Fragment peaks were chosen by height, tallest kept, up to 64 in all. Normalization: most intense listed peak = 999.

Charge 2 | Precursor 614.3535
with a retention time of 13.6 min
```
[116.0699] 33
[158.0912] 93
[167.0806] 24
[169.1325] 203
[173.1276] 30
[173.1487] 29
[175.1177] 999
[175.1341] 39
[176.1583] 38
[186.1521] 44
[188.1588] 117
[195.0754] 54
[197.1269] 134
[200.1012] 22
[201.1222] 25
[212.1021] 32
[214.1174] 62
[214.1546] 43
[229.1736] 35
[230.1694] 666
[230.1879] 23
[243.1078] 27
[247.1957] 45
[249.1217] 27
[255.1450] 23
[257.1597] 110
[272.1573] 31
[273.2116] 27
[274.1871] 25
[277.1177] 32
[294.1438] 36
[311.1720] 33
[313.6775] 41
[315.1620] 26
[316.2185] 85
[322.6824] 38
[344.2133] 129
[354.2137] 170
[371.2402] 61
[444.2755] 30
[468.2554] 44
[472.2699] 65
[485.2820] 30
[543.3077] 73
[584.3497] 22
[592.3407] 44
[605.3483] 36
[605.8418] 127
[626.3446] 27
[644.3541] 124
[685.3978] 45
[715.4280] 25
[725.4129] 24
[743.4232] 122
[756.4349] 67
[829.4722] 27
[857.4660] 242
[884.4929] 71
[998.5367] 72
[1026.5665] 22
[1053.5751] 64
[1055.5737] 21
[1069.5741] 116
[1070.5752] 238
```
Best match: [TMT6plex]-NQATVNPVR
Posterior probability: 99%
Not ruled out: none in contention
Modifications: a TMT 6/10/11-plex tag on the N-terminus | Precursor mass error: -0.8 ppm | Share of listed intensity explained: 75% | Bond coverage: 8 of 8 | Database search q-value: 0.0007 | Measured neutral mass: 1226.692 Da | Residues the ladder does not order: none
Peak assignments:
175.12 → y1 +R
274.19 → y2 +V
371.24 → y3 +P
485.28 → y4 +N
584.35 → y5 +V
685.40 → y6 +T
756.43 → y7 +A
884.49 → y8 +Q
344.21 → b1 +[TMT6plex]-N
472.27 → b2 +Q
543.31 → b3 +A
644.35 → b4 +T
743.42 → b5 +V
857.47 → b6 +N
158.09 → y1-NH3
257.16 → y2-NH3
354.21 → y3-NH3
468.26 → y4-NH3
626.34 → b4-H2O
725.41 → b5-H2O
316.22 → a1
444.28 → a2
715.43 → a5
829.47 → a6
605.35 → parent-H2O^2
605.84 → parent-NH3^2
169.13 → int(PV-CO)
173.13 → int(TV-CO)
197.13 → int(PV)
200.10 → int(QA)
201.12 → int(TV)
212.10 → int(NP)
214.12 → int(VN)
272.16 → int(ATV)
311.17 → int(VNP)
230.17 → tag ion

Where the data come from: The study profiles the proteins of extracellular vesicles isolated from the culture medium of the microalga Haematococcus pluvialis at three growth stages (green vegetative motile, green nonmotile, red nonmotile cyst), grown under high light and sodium acetate stress. Two biological replicates per stage were TMT-labelled, pooled, and fractionated by HPLC before LC-MS/MS. The protease here was trypsin.